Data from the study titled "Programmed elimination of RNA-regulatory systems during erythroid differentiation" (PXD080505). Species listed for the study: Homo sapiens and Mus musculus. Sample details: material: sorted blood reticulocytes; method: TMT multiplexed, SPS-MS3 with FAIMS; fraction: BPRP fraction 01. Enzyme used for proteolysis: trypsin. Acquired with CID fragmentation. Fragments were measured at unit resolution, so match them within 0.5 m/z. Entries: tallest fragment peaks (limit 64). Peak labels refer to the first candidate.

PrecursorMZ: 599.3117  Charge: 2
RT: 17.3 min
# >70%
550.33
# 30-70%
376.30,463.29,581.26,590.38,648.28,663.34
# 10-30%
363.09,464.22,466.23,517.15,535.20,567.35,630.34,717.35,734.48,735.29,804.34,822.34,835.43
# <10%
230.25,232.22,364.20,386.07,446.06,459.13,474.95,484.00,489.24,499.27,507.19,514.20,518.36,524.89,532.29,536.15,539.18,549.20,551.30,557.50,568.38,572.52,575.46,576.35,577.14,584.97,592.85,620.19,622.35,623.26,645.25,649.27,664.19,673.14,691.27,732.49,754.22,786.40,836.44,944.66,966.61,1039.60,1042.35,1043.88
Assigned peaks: y(1) = 376.30, y(2) = 463.29, y(3) = 550.33, y(4) = 663.34, y(5) = 734.48, y(6) = 835.43, y(7) = 966.61, b(3) = 363.09, b(5) = 535.20, b(6) = 648.28, b(8) = 822.34, y(3)-18 = 532.29, b(4)-18 = 446.06, b(5)-18 = 517.15, b(6)-18 = 630.34, b(7)-18 = 717.35, b(8)-18 = 804.34, a(5) = 507.19, parent-18^2 = 590.38, b(3) iso1 = 364.20, b(5) iso1 = 536.15, y(3) iso1 = 551.30, b(6) iso1 = 649.27, y(4) iso1 = 664.19, y(6) iso1 = 836.44
Top candidate: C(cam)AMTALSSK(tmt)
Conf.: very strong
Chemical formula: C46[13C]4H89N12[15N]O16S2 | Precursor neutral mass: 1196.609 Da